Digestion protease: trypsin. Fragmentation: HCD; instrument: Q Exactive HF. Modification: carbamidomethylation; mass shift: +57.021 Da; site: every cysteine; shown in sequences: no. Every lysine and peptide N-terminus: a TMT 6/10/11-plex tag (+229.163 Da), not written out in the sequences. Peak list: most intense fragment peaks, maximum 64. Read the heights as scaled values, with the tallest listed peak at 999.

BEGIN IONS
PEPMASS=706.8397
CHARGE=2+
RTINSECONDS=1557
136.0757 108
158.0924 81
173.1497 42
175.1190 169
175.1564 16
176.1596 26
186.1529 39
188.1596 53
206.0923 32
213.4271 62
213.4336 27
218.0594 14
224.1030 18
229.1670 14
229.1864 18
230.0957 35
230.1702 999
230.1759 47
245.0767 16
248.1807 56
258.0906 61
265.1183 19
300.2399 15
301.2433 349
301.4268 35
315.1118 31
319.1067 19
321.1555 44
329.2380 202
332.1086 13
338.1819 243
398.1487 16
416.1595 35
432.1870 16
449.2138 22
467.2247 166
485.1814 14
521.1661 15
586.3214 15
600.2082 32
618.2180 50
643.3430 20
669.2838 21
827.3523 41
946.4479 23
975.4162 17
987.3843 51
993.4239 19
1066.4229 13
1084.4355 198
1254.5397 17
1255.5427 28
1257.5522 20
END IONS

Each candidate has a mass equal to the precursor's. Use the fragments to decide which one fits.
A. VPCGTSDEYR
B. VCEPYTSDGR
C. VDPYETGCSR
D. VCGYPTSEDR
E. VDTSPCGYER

A

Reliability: confident, 99%
Assignments:
- imm. Y, 136.0757
- y1-NH3, 158.0924
- y1, 175.1190
- int. CG, 218.0594
- int. PC-CO, 230.0957
- intact tag, 230.1702
- int. DE, 245.0767
- int. PC, 258.0906
- a1, 301.2433
- int. PCG, 315.1118
- int. CGT, 319.1067
- y2-NH3, 321.1555
- b1, 329.2380
- int. SDE, 332.1086
- y2, 338.1819
- int. PCGT, 416.1595
- y3-H2O, 449.2138
- y3, 467.2247
- b3, 586.3214
- int. PCGTSD, 618.2180
- b4, 643.3430
- y5, 669.2838
- y7, 827.3523
- b7, 946.4479
- y8, 987.3843
- y9-H2O, 1066.4229
- y9, 1084.4355